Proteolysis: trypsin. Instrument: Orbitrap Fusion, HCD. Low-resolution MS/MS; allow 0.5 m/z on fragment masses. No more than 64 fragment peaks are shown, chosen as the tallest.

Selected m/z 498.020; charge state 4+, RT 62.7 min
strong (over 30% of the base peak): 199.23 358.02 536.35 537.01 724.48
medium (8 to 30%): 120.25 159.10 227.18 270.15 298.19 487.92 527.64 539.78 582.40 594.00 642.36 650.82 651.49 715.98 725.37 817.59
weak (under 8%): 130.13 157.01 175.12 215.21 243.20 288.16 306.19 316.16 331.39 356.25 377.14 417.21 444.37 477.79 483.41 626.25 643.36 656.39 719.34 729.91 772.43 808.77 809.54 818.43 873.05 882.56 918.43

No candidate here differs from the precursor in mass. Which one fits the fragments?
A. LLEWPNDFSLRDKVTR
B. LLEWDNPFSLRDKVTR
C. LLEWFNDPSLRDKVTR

C

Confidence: almost certain
Assignments: 120.25 (Imm-F); 157.01 (y1-H2O); 159.10 (Imm-W); 175.12 (y1); 199.23 (a2); 227.18 (b2); 356.25 (b3); 358.02 (y9 3+); 444.37 (y7 2+); 483.41 (y12 3+); 487.92 (y8 2+); 527.64 (y9-H2O 2+ or y9-NH3 2+); 536.35 (y9 2+); 594.00 (y10 2+); 650.82 (y11 2+); 724.48 (y12 2+); 817.59 (y13 2+); 918.43 (b7)